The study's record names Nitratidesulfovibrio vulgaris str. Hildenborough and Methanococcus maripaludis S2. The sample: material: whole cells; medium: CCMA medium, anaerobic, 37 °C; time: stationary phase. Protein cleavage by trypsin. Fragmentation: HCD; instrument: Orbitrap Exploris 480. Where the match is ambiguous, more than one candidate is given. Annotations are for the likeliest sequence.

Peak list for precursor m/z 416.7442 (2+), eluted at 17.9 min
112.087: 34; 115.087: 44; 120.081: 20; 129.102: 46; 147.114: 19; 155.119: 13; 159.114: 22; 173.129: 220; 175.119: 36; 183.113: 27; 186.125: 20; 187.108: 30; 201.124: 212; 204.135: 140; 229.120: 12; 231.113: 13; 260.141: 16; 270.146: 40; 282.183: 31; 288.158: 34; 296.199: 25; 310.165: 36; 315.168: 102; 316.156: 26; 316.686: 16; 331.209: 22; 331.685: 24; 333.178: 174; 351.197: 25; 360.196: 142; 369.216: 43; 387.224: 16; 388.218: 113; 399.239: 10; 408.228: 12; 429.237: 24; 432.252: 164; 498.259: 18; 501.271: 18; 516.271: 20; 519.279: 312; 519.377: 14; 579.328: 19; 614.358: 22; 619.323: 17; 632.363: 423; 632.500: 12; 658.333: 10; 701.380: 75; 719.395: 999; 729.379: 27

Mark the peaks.
147.114	y1
204.135	y2
333.178	y3
432.252	y4
519.279	y5
260.141	y5^2
632.363	y6
316.686	y6^2
719.395	y7
360.196	y7^2
201.124	b2
129.102	y1-H2O
186.125	y2-H2O
187.108	y2-NH3
315.168	y3-H2O
316.156	y3-NH3
501.271	y5-H2O
614.358	y6-H2O
701.380	y7-H2O
351.197	y7-H2O^2
183.113	b2-H2O
296.199	b3-H2O
173.129	a2
408.228	p-NH3^2
229.120	internal-VE
270.146	internal-SLS-H2O
288.158	internal-SLS
387.224	internal-SLSV
429.237	internal-LSVE

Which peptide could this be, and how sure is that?
ISLSVEGK [very high, 99%]

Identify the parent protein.
Negative regulator of flagellin synthesis (flgM, Q72EP6, Nitratidesulfovibrio vulgaris), residues 44 to 51.

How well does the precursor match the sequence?
The calculated value is m/z 416.7424, and the resulting error is +4.4 ppm.